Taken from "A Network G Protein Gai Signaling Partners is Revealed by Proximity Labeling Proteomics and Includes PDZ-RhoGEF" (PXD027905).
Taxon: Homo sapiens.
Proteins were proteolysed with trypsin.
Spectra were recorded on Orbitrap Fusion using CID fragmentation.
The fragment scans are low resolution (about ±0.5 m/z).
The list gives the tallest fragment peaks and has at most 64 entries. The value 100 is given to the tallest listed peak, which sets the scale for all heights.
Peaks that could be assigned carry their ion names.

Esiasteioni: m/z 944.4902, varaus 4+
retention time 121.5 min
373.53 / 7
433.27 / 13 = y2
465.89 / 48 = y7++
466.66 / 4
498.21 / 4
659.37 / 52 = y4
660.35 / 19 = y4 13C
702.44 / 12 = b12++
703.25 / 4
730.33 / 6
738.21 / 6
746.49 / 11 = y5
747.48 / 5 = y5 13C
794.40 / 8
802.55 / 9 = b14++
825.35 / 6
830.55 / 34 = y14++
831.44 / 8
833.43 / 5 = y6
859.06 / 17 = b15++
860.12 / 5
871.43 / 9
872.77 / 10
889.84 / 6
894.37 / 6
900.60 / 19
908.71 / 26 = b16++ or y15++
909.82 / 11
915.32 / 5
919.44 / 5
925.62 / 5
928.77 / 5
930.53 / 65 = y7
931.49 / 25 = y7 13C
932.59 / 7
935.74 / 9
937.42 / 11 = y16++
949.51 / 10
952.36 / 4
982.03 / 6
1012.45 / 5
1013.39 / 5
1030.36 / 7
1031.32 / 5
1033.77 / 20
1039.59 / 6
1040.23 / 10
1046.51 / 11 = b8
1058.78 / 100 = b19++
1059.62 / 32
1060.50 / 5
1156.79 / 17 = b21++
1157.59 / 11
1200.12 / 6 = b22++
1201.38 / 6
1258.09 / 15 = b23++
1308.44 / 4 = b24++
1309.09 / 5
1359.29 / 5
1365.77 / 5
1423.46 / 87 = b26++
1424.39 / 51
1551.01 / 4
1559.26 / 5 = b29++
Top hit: [TMT6plex]-TVTDVSTIDGNAAELVSGRPVSDTTEPSSPEGK[TMT6plex] (99%)
Precursor mass error: +2.8 ppm
Explained intensity: 63%
Backbone bonds with an ion: 15 of 32